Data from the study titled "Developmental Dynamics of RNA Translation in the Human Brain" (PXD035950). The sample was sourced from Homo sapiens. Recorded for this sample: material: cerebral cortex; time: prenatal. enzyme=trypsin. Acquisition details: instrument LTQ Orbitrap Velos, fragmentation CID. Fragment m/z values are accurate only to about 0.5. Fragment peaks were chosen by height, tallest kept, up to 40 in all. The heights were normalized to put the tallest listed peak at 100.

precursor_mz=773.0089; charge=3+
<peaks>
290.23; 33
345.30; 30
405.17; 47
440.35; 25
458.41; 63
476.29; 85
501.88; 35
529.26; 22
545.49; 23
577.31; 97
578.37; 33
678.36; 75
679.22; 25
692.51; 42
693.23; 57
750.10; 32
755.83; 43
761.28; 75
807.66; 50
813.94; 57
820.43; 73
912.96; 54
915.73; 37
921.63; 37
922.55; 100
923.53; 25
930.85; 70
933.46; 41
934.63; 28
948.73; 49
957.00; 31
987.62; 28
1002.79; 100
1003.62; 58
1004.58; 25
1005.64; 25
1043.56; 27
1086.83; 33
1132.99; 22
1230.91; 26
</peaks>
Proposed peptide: NTEISFQLGEEFDETTADDR 99%
Theoretical neutral mass: 2316.0030 Da
Precursor error: +0.8 ppm
Share of listed intensity explained: 63%
Protein's organism: Homo sapiens
Stretches of unproven order: N1-E3, Q7-L8, G9-F12, D19-R20
Assigned peaks:
ion	m/z
y8	922.55
y5	577.31
y4	476.29
y6	678.36
b7 or b14++	820.43
y16++	930.85
b4	458.41
y12++	693.23
y7	807.66
y3	405.17
b13++	755.83
b6	692.51
b8	933.46
b16++	921.63
y5 13C	578.37
y2	290.23
b17++	957.00
b3	345.30
b8 13C	934.63
b4-H2O	440.35
y6 13C	679.22
b18-H2O++	1005.64
y8 13C	923.53
b5	545.49